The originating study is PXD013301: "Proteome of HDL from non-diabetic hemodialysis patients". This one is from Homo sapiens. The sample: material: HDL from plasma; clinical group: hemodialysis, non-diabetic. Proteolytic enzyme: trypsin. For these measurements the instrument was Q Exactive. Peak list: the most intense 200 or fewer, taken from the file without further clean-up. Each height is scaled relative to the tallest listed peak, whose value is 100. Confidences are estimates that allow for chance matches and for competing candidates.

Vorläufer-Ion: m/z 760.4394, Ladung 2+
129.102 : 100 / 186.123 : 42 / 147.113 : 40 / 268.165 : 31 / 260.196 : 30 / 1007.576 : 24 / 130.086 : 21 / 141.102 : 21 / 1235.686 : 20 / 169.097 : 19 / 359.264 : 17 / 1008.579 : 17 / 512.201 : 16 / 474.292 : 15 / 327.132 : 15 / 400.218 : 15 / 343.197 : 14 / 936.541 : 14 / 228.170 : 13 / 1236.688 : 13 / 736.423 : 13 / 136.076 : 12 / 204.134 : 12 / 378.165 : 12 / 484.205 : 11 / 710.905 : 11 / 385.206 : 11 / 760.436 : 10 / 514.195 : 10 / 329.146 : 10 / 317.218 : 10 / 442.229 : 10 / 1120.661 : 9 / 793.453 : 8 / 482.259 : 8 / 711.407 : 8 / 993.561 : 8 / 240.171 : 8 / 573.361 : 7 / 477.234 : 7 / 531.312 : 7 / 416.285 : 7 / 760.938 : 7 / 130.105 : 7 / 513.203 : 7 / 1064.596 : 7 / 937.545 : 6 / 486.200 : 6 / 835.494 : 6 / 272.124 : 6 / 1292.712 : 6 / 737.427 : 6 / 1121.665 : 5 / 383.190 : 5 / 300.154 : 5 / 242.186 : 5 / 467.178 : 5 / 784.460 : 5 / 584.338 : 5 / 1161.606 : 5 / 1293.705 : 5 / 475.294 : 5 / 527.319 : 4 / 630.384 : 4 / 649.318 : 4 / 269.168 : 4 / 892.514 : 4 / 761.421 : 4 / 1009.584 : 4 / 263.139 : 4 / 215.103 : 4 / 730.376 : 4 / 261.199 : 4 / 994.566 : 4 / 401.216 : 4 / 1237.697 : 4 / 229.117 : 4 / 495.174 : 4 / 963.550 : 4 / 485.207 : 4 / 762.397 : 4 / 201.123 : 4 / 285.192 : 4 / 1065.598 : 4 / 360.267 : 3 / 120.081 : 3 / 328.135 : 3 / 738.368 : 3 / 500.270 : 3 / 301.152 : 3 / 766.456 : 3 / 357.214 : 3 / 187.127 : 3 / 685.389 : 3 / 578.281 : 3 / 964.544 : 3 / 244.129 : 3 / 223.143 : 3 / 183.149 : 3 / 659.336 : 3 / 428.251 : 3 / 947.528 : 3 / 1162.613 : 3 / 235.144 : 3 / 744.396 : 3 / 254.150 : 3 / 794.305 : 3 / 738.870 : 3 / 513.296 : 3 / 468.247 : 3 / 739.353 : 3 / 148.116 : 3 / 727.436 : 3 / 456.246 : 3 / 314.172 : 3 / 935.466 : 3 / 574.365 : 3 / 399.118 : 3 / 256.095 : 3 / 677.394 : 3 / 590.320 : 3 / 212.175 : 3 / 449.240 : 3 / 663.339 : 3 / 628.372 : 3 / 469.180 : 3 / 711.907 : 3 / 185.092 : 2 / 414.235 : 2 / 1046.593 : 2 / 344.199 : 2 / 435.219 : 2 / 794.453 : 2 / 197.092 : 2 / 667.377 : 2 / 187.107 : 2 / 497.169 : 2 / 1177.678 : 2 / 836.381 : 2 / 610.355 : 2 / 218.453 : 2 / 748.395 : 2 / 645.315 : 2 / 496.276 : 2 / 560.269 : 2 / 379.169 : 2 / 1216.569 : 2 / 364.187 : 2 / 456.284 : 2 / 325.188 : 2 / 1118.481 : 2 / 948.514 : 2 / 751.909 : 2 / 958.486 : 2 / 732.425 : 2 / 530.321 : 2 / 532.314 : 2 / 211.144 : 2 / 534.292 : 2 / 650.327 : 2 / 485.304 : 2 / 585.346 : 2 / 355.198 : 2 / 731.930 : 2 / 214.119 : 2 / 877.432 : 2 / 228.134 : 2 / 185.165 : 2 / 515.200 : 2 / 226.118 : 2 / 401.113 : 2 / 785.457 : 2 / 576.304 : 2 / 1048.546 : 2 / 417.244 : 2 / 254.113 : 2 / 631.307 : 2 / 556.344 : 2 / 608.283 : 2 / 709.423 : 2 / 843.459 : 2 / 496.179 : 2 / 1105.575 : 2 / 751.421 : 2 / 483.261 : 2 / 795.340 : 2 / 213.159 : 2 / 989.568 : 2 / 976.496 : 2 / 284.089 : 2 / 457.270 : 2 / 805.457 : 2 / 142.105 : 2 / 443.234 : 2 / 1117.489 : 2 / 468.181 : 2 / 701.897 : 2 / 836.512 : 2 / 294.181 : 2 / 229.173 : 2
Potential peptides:
- VK[Carbamidomethyl]DLATVYVDVLK (weak)
- [Carbamidomethyl]-VKDLATVYVDVLK (very weak)
- VKD[Carbamidomethyl]LATVYVDVLK (very weak)
Measured neutral mass: 1518.864 Da
Labelled peaks, assuming the first: y(1)-18 at 129.102, y(1) at 147.113, b(2)-17 at 268.165, y(2) at 260.196, y(9) at 1007.576, y(1)-17 at 130.086, y(11) at 1235.686, y(3) at 359.264, y(9) isotope at 1008.579, y(4) at 474.292, b(3) at 400.218, b(6)^2 at 343.197, y(8) at 936.541, y(11) isotope at 1236.688, y(6) at 736.423, imm(Y) at 136.076, int(YVD) at 378.165, y(12)^2 at 710.905, p^2 at 760.436, y(10) at 1120.661, y(12)^2 isotope at 711.407, y(5) at 573.361, int(VYVD) at 477.234, p^2 isotope at 760.938, y(1)-18 isotope at 130.105, y(8) isotope at 937.545, y(7) at 835.494, y(6) isotope at 737.427, y(10) isotope at 1121.665, b(3)-17 at 383.190, int(DLA) at 300.154, y(2)-18 at 242.186, b(7) at 784.460, b(5) at 584.338, b(10) at 1161.606, y(4) isotope at 475.294, b(2)-17 isotope at 269.168, y(9) 2nd isotope at 1009.584, y(2) isotope at 261.199, y(11) 2nd isotope at 1237.697, b(2) at 285.192, y(3) isotope at 360.267, b(6) at 685.389, b(8) at 947.528, b(10) isotope at 1162.613, y(1) isotope at 148.116, int(VDV) at 314.172, y(5) isotope at 574.365, y(12)^2 2nd isotope at 711.907, int(K[Carbamidomethyl]DL) at 414.235, b(9) at 1046.593, b(6)-18 at 667.377, b(4)-17 at 496.276, int(YVD) isotope at 379.169, int(TVY) at 364.187, y(4)-18 at 456.284, b(5) isotope at 585.346, b(7) isotope at 785.457, a(5) at 556.344, y(9)-18 at 989.568, y(4)-17 at 457.270, y(12)-18^2 at 701.897